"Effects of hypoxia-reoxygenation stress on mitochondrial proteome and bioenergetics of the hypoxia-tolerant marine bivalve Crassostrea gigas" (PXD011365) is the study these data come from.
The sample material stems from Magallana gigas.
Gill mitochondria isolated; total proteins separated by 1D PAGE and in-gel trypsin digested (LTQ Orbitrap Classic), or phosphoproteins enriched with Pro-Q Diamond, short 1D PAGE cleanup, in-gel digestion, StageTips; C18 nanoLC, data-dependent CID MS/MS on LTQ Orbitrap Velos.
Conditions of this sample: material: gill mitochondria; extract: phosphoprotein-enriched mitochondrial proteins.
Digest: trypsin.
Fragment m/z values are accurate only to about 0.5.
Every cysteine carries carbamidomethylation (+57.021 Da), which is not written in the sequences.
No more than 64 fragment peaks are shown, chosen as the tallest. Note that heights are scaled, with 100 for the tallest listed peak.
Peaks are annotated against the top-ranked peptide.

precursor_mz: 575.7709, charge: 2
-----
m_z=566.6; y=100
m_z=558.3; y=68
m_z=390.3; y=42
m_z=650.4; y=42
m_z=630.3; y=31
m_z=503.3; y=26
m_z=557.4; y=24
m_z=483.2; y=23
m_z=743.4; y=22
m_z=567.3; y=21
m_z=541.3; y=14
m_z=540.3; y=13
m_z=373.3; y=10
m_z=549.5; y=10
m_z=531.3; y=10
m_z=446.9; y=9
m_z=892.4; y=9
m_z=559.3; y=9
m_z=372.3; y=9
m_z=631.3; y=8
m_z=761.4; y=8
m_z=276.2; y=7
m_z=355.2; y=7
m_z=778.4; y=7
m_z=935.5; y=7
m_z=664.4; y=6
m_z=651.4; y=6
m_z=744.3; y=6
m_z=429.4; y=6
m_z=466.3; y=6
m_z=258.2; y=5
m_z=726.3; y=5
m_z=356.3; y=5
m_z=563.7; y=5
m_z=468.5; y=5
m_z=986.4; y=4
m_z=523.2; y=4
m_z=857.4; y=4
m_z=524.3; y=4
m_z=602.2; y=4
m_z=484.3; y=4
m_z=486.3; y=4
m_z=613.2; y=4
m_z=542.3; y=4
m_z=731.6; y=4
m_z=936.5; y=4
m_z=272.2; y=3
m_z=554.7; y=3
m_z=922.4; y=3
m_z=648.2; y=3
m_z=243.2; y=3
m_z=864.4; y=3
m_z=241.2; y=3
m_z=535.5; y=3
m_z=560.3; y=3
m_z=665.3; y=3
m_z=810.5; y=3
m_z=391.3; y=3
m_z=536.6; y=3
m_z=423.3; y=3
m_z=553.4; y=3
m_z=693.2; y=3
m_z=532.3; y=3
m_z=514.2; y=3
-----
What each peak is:
276.2 y2
390.3 y3
503.3 y4
650.4 y5
778.4 y6
892.4 y7
446.9 y7++
373.3 b3
258.2 y2-H2O
372.3 y3-H2O
486.3 y4-NH3
241.2 b2-H2O
355.2 b3-H2O
483.2 b4-H2O
630.3 b5-H2O
743.4 b6-H2O
857.4 b7-H2O
986.4 b8-H2O
566.6 prec-H2O++
391.3 y3 isotope
651.4 y5 isotope
Hits: {"EENQFLNEK": "very high"}
Molecular formula: C49H75N13O19
Calculated monoisotopic mass: 1149.5302 Da
Precursor mass error: -2.6 ppm
Cleavages seen: 6 of 8
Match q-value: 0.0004